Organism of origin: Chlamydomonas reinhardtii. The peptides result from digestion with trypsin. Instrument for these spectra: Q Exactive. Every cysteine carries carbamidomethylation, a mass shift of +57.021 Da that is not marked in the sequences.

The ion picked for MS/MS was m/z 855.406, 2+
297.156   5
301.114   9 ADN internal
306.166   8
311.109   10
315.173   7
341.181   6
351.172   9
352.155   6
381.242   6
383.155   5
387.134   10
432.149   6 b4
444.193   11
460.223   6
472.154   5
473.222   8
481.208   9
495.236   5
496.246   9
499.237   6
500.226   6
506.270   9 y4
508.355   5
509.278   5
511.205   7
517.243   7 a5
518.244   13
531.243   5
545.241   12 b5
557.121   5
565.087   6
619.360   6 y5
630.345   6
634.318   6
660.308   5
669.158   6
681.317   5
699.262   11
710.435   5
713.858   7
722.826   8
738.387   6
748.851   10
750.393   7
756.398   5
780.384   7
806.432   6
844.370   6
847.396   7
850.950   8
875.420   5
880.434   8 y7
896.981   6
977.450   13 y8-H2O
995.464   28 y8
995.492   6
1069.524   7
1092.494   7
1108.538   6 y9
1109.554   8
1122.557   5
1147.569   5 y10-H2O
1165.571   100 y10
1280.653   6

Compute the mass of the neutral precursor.
It comes to 1708.797 Da, via (m/z − 1.00728) × 2.

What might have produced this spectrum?
MADNIGLDTCLSIMR
Est. probability: 99%
Alternative assignments: none found

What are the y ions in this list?
y4, y5, y7, y8, y9 and y10.

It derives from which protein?
3-hydroxybutyryl-CoA dehydrogenase (CHLRE_12g534350v5, A0A2K3D509), residues 232 to 246.